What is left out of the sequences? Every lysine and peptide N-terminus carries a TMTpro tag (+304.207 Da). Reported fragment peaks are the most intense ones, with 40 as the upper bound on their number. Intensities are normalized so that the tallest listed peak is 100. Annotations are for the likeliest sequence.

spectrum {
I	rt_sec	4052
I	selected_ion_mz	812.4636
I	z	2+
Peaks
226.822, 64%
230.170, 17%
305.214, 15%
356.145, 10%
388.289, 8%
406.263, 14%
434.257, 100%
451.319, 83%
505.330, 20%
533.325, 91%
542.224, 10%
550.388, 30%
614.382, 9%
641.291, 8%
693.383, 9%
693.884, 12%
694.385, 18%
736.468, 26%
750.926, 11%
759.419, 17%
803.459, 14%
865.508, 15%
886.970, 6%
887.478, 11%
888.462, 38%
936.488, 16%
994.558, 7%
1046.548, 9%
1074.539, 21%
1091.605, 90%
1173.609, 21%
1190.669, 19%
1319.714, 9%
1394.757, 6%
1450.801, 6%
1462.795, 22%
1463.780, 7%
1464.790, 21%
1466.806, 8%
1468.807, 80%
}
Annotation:
305.214  whole tag
356.145  int(PEE)
406.263  a1
434.257  b1
451.319  y1
505.330  a2
533.325  b2
542.224  int(PEEW)
550.388  y2
641.291  int(PEEWV)
736.468  y3
759.419  b4
803.459  precursor-H2O++
865.508  y4
888.462  b5
994.558  y5
1046.548  a6
1074.539  b6
1091.605  y6
1173.609  b7
1190.669  y7
Call: EVPEEWVK
Posterior probability: 99%
PTMs: only the fixed ones
Chemical formula: C63[13C]14H120N12[15N]4O21
Precursor mass error: -2.4 ppm
Backbone bonds with an ion: 7 of 7

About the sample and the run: Protein cleavage by trypsin. The peptides were measured on Orbitrap Fusion Lumos.